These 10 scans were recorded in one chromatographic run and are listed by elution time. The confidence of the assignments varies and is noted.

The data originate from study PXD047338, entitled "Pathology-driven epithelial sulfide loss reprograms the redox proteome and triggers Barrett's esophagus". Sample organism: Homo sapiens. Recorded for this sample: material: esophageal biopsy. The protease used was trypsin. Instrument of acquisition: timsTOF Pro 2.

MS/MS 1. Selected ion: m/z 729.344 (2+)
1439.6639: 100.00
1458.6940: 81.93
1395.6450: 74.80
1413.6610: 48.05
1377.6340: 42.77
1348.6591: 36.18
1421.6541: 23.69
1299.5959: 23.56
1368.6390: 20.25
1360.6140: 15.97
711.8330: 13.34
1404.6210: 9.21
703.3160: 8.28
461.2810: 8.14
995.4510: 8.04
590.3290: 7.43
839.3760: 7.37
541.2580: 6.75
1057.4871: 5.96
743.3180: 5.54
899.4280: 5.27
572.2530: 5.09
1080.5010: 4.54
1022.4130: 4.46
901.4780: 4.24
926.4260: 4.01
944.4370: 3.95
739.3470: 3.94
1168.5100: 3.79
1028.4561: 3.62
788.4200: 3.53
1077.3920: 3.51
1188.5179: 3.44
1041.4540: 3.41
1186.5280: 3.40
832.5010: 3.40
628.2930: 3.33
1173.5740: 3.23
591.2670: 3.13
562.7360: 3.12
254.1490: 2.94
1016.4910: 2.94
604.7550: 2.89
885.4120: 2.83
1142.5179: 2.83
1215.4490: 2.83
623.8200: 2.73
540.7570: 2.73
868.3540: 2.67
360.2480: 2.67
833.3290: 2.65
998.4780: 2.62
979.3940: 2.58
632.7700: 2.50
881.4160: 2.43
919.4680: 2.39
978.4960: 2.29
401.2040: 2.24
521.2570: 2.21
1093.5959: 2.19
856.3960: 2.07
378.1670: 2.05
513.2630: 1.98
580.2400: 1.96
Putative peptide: ASLENSLEETKGR + an aluminium ion in place of three protons (+23.958 Da) (site open)
P(correct): 40%
Measured neutral mass: 1456.673 Da
Ions assigned:
254.1490  b3-H2O
401.2040  b4
461.2810  y4
590.3290  y5
743.3180  y6
839.3760  y7-NH3
856.3960  y7
868.3540  b8
926.4260  y8-NH3
979.3940  b9-H2O
1057.4871  y9
1168.5100  y10-H2O
1186.5280  y10
1299.5959  y11
1368.6390  y12-H2O

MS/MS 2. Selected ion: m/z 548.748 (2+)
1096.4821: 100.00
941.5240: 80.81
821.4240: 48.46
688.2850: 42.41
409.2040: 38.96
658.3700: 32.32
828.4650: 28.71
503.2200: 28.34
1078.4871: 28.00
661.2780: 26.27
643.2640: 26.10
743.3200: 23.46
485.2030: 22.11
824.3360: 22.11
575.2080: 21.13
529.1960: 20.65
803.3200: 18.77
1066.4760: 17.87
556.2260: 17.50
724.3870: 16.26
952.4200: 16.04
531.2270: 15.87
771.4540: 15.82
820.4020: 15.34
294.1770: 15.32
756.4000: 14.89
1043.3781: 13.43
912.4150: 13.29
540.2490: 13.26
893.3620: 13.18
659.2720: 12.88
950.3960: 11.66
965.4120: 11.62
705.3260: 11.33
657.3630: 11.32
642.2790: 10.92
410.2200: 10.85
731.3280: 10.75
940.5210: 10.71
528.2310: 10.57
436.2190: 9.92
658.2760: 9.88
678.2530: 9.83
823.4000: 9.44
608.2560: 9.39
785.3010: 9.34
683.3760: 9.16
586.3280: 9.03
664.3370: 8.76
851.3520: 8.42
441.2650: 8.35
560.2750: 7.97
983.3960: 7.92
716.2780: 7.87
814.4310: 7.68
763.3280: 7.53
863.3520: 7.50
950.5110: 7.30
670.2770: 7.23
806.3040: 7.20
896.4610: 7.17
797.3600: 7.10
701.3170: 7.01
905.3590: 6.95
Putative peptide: SGKYDLDFK + an aluminium ion in place of three protons (+23.958 Da) (site open)
P(correct): 90%
Protein match: Alpha-enolase (ENO1, P06733) | Protein positions: 254-262 | Measured neutral mass: 1095.481 Da
Ions assigned:
294.1770  y2
409.2040  y3
436.2190  b4
575.2080  b5
643.2640  y5-H2O
661.2780  y5
670.2770  b6-H2O
688.2850  b6
785.3010  b7-H2O
803.3200  b7
824.3360  y6
950.3960  b8
952.4200  y7
1096.4821  precursor

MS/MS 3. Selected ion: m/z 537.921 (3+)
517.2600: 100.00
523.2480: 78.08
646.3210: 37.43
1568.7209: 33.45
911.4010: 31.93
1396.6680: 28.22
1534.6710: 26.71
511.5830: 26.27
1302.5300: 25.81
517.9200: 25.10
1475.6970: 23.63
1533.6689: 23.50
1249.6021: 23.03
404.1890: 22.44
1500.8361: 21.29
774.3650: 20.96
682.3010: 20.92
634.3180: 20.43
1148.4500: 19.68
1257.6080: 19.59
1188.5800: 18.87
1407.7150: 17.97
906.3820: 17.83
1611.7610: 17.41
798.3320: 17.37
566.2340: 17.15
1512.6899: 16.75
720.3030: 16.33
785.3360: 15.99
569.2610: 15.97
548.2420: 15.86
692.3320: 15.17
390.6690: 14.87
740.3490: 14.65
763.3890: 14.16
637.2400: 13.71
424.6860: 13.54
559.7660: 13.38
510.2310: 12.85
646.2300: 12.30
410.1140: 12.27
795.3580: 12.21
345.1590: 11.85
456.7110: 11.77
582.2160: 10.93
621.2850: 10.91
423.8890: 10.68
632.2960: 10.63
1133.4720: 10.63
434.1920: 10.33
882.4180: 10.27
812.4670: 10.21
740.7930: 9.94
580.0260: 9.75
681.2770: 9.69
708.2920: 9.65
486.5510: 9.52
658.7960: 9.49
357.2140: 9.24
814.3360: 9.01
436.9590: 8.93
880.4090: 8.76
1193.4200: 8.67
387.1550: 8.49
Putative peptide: TNEKVELQELNDR plus an aluminium ion in place of three protons (+23.958 Da), site not determined
P(correct): 90%
Measured neutral mass: 1610.741 Da
Ions assigned:
387.1550  y3-NH3
404.1890  y3
548.2420  b9(2+)
634.3180  y10(2+)
646.3210  y5
708.2920  b6-NH3
774.3650  y6
1249.6021  y10-H2O
1396.6680  y11
1611.7610  precursor

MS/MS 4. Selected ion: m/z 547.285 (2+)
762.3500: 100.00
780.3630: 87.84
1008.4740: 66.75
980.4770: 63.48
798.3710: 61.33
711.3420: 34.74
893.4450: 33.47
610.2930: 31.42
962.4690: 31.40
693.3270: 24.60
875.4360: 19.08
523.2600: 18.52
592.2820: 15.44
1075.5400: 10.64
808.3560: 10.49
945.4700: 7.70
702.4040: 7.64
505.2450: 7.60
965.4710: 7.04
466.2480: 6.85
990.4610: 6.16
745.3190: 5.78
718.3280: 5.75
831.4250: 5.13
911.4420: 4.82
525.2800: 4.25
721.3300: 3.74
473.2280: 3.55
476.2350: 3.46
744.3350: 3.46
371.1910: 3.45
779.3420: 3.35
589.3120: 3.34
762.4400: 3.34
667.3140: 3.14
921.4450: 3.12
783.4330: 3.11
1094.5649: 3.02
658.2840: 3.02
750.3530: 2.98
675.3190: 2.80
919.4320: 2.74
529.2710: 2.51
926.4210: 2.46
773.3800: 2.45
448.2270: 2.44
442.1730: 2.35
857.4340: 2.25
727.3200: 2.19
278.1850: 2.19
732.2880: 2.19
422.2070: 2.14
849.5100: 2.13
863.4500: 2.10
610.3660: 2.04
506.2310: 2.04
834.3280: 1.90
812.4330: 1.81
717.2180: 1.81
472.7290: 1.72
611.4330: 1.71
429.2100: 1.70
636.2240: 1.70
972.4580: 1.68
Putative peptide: no peptide assigned
Measured neutral mass: 1092.555 Da

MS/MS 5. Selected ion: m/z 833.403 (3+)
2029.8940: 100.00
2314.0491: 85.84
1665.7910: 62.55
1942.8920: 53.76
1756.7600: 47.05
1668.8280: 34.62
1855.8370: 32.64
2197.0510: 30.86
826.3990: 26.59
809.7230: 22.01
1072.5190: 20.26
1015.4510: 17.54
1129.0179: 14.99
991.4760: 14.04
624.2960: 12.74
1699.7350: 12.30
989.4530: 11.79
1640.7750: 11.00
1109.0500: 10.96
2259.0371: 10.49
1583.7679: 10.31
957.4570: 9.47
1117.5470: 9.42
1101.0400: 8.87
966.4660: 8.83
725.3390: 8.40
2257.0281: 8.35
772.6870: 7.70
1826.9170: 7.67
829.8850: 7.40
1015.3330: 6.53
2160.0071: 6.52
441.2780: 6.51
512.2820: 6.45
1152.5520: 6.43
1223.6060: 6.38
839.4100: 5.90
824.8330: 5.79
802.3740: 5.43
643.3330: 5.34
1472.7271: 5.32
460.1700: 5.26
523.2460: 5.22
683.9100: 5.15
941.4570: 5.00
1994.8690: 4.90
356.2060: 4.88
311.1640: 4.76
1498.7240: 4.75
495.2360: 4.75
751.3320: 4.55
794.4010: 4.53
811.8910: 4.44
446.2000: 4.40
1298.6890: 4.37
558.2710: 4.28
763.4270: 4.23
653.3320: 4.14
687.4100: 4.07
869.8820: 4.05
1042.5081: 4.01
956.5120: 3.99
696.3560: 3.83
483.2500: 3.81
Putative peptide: AIGGGLSSVGGGSS[+79.9663]TIKYTTTSSSSR
P(correct): 40%
Runners-up: AIGGGLSSVGGGS[+79.9663]STIKYTTTSSSSR [30%]; AIGGGLSSVGGGSST[+79.9663]IKYTTTSSSSR [25%]
Measured neutral mass: 2497.187 Da
Ions assigned, assuming the first:
495.2360  y9(2+)
523.2460  y5
624.2960  y6
643.3330  b8
725.3390  y7
826.3990  y8
869.8820  y17-H2O(2+)
966.4660  y20-H3PO4(2+)
989.4530  y9
1015.4510  y20(2+)
1117.5470  y10
1129.0179  y23(2+)
1699.7350  y16
1756.7600  y17
1855.8370  y18
1942.8920  y19
2029.8940  y20
2257.0281  y23
2314.0491  y24

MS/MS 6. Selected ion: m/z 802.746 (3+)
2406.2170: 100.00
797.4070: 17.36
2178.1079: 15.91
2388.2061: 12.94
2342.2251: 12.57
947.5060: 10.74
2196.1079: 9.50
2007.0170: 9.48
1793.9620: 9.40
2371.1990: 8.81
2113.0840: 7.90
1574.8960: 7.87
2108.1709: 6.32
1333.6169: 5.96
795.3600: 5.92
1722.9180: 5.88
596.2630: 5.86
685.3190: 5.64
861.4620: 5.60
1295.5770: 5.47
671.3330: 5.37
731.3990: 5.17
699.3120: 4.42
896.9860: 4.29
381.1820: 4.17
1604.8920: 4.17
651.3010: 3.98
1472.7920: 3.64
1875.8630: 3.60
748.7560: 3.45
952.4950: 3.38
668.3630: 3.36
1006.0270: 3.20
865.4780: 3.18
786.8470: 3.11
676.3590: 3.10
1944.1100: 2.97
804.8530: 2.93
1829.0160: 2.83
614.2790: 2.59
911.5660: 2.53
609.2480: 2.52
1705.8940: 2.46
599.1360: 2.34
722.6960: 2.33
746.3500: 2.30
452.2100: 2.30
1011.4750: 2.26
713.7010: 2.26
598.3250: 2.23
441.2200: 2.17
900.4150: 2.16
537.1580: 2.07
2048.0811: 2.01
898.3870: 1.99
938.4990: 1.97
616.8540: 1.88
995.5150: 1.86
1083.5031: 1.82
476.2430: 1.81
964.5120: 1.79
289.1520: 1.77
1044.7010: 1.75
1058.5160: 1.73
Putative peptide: no reliable match
Measured neutral mass: 2405.216 Da

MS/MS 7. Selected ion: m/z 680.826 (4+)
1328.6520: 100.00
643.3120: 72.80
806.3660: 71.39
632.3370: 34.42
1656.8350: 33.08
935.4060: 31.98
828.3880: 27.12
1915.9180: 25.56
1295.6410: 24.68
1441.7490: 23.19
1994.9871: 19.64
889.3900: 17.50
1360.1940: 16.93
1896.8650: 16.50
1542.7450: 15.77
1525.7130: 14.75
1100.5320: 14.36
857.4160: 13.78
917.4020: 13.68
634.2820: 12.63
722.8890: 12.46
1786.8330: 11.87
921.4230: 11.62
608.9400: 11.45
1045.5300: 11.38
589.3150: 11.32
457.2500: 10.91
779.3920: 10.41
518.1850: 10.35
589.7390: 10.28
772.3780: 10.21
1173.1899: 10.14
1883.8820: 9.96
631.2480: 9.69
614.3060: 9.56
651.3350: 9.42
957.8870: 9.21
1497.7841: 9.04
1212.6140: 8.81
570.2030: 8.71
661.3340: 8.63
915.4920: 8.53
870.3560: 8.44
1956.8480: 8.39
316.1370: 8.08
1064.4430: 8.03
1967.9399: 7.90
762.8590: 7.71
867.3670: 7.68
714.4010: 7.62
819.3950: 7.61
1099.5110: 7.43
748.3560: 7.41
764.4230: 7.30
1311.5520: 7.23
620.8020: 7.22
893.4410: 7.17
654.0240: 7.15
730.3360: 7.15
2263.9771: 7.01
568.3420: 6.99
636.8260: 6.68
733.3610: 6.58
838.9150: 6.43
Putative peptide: TKPIW[+3.9949]TRNPDDITNEEYGEFYK
P(correct): 25%
Measured neutral mass: 2719.275 Da
Ions assigned:
457.2500  y3
643.3120  y5
806.3660  y6
893.4410  b15(2+)
917.4020  y15(2+)
935.4060  y7
1064.4430  y8
1328.6520  b11
1441.7490  b12
1656.8350  b14
2263.9771  y18-NH3

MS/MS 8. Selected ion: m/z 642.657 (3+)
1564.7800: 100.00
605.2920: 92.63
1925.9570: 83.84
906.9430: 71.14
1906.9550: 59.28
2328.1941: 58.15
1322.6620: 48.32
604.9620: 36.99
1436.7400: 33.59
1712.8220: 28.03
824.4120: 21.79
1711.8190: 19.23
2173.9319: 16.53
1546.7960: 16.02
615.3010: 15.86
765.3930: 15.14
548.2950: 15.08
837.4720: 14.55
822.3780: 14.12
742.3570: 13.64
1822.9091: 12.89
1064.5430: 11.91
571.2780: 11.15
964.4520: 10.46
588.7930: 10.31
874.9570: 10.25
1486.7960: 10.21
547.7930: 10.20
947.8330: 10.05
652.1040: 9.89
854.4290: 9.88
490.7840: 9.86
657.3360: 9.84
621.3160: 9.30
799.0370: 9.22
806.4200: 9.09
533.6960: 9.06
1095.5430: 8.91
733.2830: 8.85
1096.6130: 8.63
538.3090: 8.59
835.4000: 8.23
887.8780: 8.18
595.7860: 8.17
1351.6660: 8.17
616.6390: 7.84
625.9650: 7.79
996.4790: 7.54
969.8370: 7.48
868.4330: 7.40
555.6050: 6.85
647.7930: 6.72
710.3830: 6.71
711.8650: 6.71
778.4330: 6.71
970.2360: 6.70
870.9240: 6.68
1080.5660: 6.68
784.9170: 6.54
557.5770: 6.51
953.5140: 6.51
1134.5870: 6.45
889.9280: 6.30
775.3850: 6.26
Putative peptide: ITM[+15.9949]QN[+0.9840]LNDRLASYLEK
P(correct): 30%
Runners-up: ITM[+15.9949]QNLN[+0.9840]DRLASYLEK [10%]
Measured neutral mass: 1924.949 Da
Ions assigned, assuming the first:
547.7930  y9(2+)
571.2780  y14(3+)
604.9620  y15(3+)
621.3160  y5-H2O
710.3830  y6
806.4200  y7-NH3
906.9430  y15(2+)
1436.7400  y12
1546.7960  y13-H2O
1564.7800  y13
1711.8190  y14
1712.8220  y14 13C
1925.9570  precursor

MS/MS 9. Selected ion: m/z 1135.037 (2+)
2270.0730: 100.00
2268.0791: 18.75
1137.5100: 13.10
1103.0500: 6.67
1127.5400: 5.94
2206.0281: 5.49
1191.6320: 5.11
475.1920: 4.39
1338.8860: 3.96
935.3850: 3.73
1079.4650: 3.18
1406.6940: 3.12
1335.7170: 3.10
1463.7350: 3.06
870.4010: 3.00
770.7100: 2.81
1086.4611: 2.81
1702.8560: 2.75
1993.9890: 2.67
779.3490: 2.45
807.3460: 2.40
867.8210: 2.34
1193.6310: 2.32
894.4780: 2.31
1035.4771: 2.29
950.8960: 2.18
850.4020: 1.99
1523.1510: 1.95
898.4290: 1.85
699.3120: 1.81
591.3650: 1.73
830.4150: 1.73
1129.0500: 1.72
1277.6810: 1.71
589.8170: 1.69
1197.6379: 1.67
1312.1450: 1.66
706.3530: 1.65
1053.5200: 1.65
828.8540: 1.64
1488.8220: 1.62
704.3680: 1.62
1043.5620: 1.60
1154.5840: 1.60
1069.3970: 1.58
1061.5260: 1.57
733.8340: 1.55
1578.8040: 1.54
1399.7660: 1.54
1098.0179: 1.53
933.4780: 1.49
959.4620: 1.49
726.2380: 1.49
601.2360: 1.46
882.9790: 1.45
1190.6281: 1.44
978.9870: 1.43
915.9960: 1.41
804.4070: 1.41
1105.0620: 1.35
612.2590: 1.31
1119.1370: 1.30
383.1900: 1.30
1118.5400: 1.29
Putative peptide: MQAQAM[+31.9898]LEGSPQLNM[+15.9949]VGLFR
P(correct): 20%
Runners-up: M[+31.9898]QAQAMLEGSPQLNM[+15.9949]VGLFR [15%]
Measured neutral mass: 2268.059 Da
Ions assigned, assuming the first:
591.3650  y5
935.3850  b8
1079.4650  b10
1103.0500  precursor-CH4SO(2+)
1190.6281  y10
1277.6810  y11
1463.7350  y13

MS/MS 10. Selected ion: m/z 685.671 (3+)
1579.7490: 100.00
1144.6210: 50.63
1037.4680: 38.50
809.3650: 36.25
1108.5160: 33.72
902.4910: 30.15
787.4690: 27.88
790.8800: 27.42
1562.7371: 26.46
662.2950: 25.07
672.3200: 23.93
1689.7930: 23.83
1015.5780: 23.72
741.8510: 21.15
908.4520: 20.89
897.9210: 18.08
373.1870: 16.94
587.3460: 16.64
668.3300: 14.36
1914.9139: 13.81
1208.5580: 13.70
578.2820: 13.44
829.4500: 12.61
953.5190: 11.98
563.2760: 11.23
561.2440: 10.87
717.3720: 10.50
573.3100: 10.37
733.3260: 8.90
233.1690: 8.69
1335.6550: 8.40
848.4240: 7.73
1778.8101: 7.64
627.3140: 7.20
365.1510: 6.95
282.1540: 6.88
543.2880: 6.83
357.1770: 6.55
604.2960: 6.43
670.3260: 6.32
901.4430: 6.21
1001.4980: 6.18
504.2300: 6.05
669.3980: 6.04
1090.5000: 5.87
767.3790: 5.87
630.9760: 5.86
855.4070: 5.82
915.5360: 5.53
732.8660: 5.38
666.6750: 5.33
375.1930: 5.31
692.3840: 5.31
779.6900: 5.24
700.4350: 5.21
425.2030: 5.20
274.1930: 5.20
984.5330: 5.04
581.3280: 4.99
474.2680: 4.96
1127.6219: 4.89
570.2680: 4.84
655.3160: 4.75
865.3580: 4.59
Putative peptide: FLSQPFQVAEVFTGH[+15.9949]M[+15.9949]GK
P(correct): 75%
Measured neutral mass: 2053.991 Da
Ions assigned:
233.1690  a2
373.1870  int QPF
504.2300  y4
561.2440  y5
573.3100  b5
604.2960  y11(2+)
662.2950  y6
668.3300  y12(2+)
741.8510  y13(2+)
809.3650  y7
848.4240  b7
897.9210  y16(2+)
1001.4980  b9-NH3
1037.4680  y9
1090.5000  y10-H2O
1108.5160  y10
1335.6550  y12
1562.7371  y14-NH3
1579.7490  y14
1689.7930  y15-H2O